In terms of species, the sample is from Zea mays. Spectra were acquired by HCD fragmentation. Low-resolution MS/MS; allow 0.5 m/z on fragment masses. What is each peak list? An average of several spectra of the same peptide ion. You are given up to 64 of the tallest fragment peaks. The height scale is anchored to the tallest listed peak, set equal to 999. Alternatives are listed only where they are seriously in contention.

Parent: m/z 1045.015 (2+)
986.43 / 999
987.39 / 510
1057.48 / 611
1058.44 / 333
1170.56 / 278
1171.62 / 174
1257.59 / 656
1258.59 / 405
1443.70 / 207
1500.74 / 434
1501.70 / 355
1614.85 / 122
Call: EFAGALGWSLAPDEVEELR (90%)
Modified residues: none; Elemental formula: C94H141N23O31; Intensity explained: 98%; Backbone bonds with an ion: 6 of 18
Annotation: 986.43 y8, 987.39 y8 isotope, 1057.48 y9, 1058.44 y9 isotope, 1170.56 y10, 1171.62 y10 isotope, 1257.59 y11, 1258.59 y11 isotope, 1443.70 y12, 1500.74 y13, 1501.70 y13 isotope